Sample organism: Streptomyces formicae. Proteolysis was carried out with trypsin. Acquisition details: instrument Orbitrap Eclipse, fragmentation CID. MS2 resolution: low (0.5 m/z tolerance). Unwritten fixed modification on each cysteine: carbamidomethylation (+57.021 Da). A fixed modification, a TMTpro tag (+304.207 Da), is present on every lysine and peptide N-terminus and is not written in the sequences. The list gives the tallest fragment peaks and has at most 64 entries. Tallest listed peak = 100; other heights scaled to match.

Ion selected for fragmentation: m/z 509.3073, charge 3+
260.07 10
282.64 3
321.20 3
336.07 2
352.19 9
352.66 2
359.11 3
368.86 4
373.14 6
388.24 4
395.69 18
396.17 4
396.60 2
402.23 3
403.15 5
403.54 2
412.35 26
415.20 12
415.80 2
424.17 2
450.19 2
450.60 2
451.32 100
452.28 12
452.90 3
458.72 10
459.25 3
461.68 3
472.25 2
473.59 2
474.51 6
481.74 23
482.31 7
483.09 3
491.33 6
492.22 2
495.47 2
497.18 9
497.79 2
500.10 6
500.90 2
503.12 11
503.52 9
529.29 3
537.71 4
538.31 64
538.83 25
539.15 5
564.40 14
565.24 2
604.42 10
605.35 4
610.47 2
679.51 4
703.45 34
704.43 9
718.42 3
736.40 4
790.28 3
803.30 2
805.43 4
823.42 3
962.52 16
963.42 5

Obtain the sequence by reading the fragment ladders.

For precursor m/z 509.3073 and charge 3+: neutral mass 1524.900 Da.

y fragments, read from the C-terminus, starting with one water and one proton (19.018):
y1 451.32: +432.30 = K(+304.21)
y2 564.40: +113.08 = L/I
y3 679.51: +115.11 = D
y4 736.40: +56.89 = G
y5 823.42: +87.02 = S
Whole peptide (MH+) minus the last y ion: 702.49 = a gap, not read here

b series | from N-terminus | start H+ (1.007):
b? 604.42: +603.41 = perhaps L/I + W, after taking off the terminal +304.21 (order unknown)
b? 703.45: +99.03 = V
b? 962.52: +259.07 = perhaps C(+57.02) + V, or M + Q (order unknown)
From the final b ion to the whole peptide (MH+ minus water): 545.38 = perhaps K(+304.21) + L/I (order unknown)

These singly charged ions give only part of the sequence: [603.41 Da]VSGDLK. I and L are not distinguished.

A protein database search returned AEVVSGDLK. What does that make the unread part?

Gap 603.41 -> [+304.2071]-AEV (603.355)
Its calculated mass is 1524.901 Da, and the precursor gives 1524.900.

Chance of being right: 99%
Marked peaks: 352.19 = b4(2+), 368.86 = y4(2+), 395.69 = b5(2+), 412.35 = y5(2+), 415.20 = b6-H2O(2+), 451.32 = y1, 452.28 = y1 13C, 481.74 = b7(2+), 503.52 = precursor-H2O(3+), 538.31 = b8(2+), 564.40 = y2, 565.24 = y2 13C, 604.42 = b3, 605.35 = b3 13C, 679.51 = y3, 703.45 = b4, 704.43 = b4 13C, 718.42 = y4-H2O, 736.40 = y4, 805.43 = y5-H2O, 823.42 = y5, 962.52 = b7, 963.42 = b7 13C